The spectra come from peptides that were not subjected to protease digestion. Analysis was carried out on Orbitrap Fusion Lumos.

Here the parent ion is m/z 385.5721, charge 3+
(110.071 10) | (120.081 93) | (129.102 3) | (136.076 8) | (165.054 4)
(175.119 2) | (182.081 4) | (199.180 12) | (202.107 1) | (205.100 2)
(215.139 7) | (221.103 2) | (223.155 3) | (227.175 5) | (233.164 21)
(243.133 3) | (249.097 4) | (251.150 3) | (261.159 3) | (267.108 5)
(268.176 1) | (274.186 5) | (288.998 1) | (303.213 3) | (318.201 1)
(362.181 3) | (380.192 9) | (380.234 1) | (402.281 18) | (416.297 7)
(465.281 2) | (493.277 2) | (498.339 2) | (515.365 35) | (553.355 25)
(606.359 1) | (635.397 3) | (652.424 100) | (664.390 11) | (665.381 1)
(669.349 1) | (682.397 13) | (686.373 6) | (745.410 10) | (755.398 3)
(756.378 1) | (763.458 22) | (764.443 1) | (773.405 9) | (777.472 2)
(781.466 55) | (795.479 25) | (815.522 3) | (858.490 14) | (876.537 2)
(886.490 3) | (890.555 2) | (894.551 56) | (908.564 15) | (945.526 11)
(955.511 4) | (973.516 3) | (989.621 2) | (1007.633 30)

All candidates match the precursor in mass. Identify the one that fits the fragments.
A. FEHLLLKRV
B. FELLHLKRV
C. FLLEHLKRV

Choice C, FLLEHLKRV. Matched b and y fragment ions: 4 for A, 5 for B and 8 for C.

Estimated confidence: very strong
Peak annotations:
110.071: Imm-H
120.081: Imm-F
199.180: internal LL-CO
215.139: internal LE-CO
223.155: internal HL-CO
227.175: internal LL
233.164: a2
243.133: internal LE
249.097: internal EH-H2O
251.150: internal HL
261.159: b2
267.108: internal EH
274.186: y2
318.201: y5-NH3^2+
362.181: internal LEH-H2O
380.192: internal LEH
402.281: y3
493.277: internal LLEH
498.339: y4-NH3
515.365: y4
635.397: y5-NH3
652.424: y5
763.458: y6-H2O
764.443: y6-NH3
781.466: y6
876.537: y7-H2O
894.551: y7
989.621: y8-H2O
1007.633: y8